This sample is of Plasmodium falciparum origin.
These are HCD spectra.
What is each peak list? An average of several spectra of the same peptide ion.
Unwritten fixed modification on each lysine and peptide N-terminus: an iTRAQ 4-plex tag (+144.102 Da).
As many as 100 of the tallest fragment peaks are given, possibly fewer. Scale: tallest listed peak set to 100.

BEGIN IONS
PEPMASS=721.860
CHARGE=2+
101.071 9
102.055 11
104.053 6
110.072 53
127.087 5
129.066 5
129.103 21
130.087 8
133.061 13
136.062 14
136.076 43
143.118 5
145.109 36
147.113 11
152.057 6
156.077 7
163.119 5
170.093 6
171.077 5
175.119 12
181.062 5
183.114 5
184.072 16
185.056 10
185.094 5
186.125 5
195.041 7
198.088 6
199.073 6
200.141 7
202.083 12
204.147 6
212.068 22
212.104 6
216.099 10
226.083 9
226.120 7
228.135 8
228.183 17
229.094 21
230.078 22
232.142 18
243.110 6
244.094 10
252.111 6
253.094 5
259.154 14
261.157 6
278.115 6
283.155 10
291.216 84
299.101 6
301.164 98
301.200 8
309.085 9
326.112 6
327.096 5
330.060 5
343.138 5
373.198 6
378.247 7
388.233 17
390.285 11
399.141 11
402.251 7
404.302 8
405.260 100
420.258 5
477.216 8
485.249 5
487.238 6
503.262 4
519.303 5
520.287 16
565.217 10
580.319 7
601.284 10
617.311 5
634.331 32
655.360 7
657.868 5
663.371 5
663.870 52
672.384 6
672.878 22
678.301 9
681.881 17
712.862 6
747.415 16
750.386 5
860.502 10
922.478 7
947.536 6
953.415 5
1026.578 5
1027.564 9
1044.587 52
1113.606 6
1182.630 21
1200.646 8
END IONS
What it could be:
1. SS(+79.97)PSLINDNK - 99%
PTMs: phosphorylation on S2 | Molecular formula: C52[13C]6H100N15[15N]2O23P | Matched intensity: 47% | Stretches of unproven order: none
Assignments: 291.216: y1, 405.260: y2, 520.287: y3, 634.331: y4, 747.415: y5, 860.502: y6, 947.536: y7, 1044.587: y8, 232.142: b1, 399.141: b2, 388.233: y2-NH3, 503.262: y3-NH3, 1026.578: y8-H2O, 1027.564: y8-NH3, 1113.606: y9-H3PO4, 301.164: b2-H3PO4, 485.249: b4-H3PO4, 565.217: b4-H2O, 678.301: b5-H2O, 204.147: a1, 672.878: precursor-H3PO4²⁺, 712.862: precursor-H2O²⁺, 185.094: int. PS, 200.141: int. IN-CO, 202.083: int. ND-CO, 228.135: int. IN, 230.078: int. ND, 145.109: cleaved tag